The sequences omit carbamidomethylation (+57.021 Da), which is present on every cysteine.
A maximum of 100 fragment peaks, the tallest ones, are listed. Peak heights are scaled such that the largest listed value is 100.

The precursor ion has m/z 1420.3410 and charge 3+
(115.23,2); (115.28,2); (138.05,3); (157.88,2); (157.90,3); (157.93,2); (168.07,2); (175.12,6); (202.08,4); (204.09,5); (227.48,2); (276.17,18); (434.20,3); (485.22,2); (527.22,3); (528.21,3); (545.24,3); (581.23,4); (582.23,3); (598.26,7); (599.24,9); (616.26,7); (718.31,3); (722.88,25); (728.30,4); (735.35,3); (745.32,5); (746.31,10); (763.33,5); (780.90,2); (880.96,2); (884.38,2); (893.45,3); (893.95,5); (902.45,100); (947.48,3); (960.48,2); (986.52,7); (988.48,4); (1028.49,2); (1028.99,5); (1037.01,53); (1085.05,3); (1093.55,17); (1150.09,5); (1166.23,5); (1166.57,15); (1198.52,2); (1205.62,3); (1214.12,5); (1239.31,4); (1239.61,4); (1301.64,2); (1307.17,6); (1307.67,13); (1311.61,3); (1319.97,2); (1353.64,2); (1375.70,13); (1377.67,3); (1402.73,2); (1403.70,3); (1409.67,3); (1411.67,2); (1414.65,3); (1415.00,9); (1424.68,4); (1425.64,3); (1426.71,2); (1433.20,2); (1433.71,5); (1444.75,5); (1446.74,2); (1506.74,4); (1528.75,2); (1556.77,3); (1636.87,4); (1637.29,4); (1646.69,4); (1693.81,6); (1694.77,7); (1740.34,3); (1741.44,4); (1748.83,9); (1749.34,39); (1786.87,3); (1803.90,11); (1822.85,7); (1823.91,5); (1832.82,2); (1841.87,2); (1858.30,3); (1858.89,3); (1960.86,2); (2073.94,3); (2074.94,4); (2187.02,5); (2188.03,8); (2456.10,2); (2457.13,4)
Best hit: SNTGGQAFPQCVFDHWQILPGDPFDNTSRPSQVVAETR (fairly confident)
Modified residues: only the fixed ones
Chemical formula: C186H276N54O60S
Theoretical neutral mass: 4257.9927 Da
Explained intensity: 68%
Cleavages seen: 18 of 37
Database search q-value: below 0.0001
Precursor neutral mass: 4258.001 Da
Order not fixed by the main ion series: S1-N2, T3-Q6, P9-V12, G21-D22, P23-D25, N26-R29, P30-E36
Annotated peaks: 175.12 -> y1, 202.08 -> b2, 276.17 -> y2, 485.22 -> int. PQCV, 527.22 -> b6-H2O, 528.21 -> b6-NH3, 545.24 -> b6, 598.26 -> b7-H2O, 599.24 -> b7-NH3, 616.26 -> b7, 722.88 -> y13 2+, 735.35 -> a8, 745.32 -> b8-H2O, 746.31 -> b8-NH3, 763.33 -> b8, 893.45 -> y16-H2O 2+, 893.95 -> y16-NH3 2+, 902.45 -> y16 2+, 986.52 -> y9, 988.48 -> y18 2+, 1028.49 -> y19-NH3 2+, 1028.99 -> y19-NH3 2+ isotope, 1037.01 -> y19 2+, 1085.05 -> y20-NH3 2+, 1093.55 -> y20 2+, 1150.09 -> y21 2+, 1205.62 -> y22-NH3 2+, 1214.12 -> y22 2+, 1307.17 -> y23 2+, 1307.67 -> y23 2+ isotope, 1375.70 -> y24 2+, 1414.65 -> parent-NH3 3+, 1415.00 -> parent-NH3 3+ isotope, 1424.68 -> y25-NH3 2+, 1433.20 -> y25 2+, 1433.71 -> y25 2+ isotope, 1444.75 -> y13, 1506.74 -> y26 2+, 1646.69 -> b15, 1740.34 -> y30-NH3 2+, 1748.83 -> y30 2+, 1786.87 -> y16-NH3, 1803.90 -> y16, 1832.82 -> b16, 1960.86 -> b17, 2073.94 -> b18, 2074.94 -> b18 isotope, 2187.02 -> b19, 2188.03 -> b19 isotope, 2456.10 -> b22

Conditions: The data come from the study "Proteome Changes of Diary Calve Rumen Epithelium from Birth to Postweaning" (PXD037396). The sample comes from Bos taurus. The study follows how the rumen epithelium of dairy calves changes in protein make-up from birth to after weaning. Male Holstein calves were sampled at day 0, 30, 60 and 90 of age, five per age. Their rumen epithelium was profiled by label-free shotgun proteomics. The protease used was trypsin. Spectra from Q Exactive HF, fragmentation method HCD.